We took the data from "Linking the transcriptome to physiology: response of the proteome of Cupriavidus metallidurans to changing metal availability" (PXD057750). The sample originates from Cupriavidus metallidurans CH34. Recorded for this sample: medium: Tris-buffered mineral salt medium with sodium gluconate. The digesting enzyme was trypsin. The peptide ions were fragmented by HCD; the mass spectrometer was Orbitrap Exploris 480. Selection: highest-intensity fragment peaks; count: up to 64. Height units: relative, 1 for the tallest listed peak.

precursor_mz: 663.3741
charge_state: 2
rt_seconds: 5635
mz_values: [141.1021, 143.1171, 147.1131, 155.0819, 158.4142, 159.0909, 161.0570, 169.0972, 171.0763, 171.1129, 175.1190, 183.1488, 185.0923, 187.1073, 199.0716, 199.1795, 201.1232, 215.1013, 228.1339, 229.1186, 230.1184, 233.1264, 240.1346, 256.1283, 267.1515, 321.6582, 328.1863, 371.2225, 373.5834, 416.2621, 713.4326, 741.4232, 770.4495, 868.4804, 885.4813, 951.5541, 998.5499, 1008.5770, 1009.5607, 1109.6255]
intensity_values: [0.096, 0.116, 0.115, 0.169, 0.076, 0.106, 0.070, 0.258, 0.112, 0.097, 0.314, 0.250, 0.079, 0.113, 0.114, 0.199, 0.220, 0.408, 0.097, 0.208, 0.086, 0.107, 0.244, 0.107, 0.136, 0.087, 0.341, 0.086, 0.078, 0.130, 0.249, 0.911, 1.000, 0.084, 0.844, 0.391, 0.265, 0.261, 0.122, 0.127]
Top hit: VDLIDGPSIIQR
Est. probability: 0.99
Elemental formula: C58H100N16O19
Calculated mass: 1324.7351 Da
Precursor error: -1.1 ppm
Intensity explained: 49%
Bonds covered: 7 of 11
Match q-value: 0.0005
Fragment ions: y1 +R (175.1190), y3 +IQ (416.2621), y6 +PSI (713.4326), y7 +G (770.4495), y8 +D (885.4813), y9 +I (998.5499), b2 +VD (215.1013), b3 +L (328.1863), a2 (187.1073), GP internal (155.0819), PS internal (185.0923), SI internal (201.1232), DL internal (229.1186)